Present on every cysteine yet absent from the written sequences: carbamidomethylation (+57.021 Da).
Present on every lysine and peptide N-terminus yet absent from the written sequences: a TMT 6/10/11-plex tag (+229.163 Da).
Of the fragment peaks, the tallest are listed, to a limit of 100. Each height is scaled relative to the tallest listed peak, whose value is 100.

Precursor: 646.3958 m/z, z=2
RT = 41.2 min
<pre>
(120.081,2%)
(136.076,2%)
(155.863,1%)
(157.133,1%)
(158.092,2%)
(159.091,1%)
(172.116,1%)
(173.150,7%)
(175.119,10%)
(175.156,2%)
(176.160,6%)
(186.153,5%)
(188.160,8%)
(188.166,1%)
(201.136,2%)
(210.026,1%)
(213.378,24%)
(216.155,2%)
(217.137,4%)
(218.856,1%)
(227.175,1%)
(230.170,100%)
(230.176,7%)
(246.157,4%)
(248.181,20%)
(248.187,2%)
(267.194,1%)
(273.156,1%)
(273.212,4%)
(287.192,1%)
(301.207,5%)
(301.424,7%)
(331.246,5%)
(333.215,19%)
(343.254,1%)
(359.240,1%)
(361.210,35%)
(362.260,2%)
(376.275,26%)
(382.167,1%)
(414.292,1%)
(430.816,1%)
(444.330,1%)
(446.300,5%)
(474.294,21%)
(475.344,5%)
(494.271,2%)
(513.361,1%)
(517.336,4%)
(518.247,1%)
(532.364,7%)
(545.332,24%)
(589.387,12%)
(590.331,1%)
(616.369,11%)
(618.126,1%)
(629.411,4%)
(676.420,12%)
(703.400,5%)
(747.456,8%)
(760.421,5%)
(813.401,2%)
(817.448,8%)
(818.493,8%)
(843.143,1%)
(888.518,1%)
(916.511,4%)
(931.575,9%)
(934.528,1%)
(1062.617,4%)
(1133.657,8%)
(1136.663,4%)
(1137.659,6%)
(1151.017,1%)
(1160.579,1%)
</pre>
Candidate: MLAASGGVK (0.99)
Chemical formula: C51[13C]8H104N12[15N]2O15S; Monoisotopic mass: 1290.7735 Da; Matched intensity: 64%; Bond coverage: 8 of 8; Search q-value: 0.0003; Organism: Mus musculus; Precursor neutral mass: 1290.777 Da; Order not fixed by the main ion series: none
Assignments:
whole tag	230.170
a1	333.215
b1	361.210
y1	376.275
a2	446.300
b2	474.294
y2	475.344
a3	517.336
y3	532.364
b3	545.332
y4	589.387
b4	616.369
y5	676.420
b5	703.400
y6	747.456
b6	760.421
b7	817.448
y7	818.493
a8	888.518
b8	916.511
y8	931.575

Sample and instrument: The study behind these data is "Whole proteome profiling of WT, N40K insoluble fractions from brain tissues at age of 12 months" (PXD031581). organism=Mus musculus. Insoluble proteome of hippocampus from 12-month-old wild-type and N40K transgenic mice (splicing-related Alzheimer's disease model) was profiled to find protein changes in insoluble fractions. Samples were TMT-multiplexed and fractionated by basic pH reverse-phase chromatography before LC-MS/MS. Experimental condition: run type: fraction series; material: hippocampus; time: 12 months of age; extract: RIPA-insoluble fraction (8 M urea, 2% SDS); tmt mix: wild type and N40K transgenic; fraction: 29. Digestion: trypsin. The peptide ions were fragmented by HCD; the mass spectrometer was Q Exactive HF.